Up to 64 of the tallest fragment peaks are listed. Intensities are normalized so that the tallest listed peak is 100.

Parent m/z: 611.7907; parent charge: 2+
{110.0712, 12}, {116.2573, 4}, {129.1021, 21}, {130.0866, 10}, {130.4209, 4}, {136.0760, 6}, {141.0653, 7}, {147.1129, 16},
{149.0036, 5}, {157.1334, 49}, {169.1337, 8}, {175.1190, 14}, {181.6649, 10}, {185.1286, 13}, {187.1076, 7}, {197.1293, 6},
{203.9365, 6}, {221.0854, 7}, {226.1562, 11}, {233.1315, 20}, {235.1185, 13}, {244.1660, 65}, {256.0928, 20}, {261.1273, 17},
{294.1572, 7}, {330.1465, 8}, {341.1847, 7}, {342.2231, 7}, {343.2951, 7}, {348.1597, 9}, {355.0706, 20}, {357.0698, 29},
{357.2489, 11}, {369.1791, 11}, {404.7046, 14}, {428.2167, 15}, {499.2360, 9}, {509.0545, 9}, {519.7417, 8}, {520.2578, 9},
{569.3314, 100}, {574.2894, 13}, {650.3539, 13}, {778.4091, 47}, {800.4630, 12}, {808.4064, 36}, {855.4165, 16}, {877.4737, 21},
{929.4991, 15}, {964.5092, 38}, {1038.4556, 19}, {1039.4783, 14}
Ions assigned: 147.11 y(1)+ +K; 574.29 y(4)+ +YTY; 808.41 y(6)+ +PH; 404.70 y(6)++; 1038.46 y(8)+ +DD; 185.13 b(2)+ +AL; 129.10 y(1)-H2O+; 130.09 y(1)-NH3+; 157.13 a(2)+; 110.07 immonium H; 136.08 immonium Y
Assignment: ALDDPHYTYK
Match confidence: 90%
Modifications: none; Chemical formula: C56H79N13O18; Mass error: +0.2 ppm; Backbone bonds with an ion: 4 of 9; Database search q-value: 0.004; Source protein: Probable exodeoxyribonuclease III protein XthA (Exonuclease III) (EXO III) (AP endonuclease VI) (xthA, P96273); Location: 143-152; Species: Mycobacterium tuberculosis

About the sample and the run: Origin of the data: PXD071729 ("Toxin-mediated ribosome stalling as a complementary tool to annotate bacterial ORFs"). The analysed material came from Mycobacterium tuberculosis H37Rv. Enzyme used for proteolysis: trypsin. Analysis was carried out on Orbitrap Eclipse.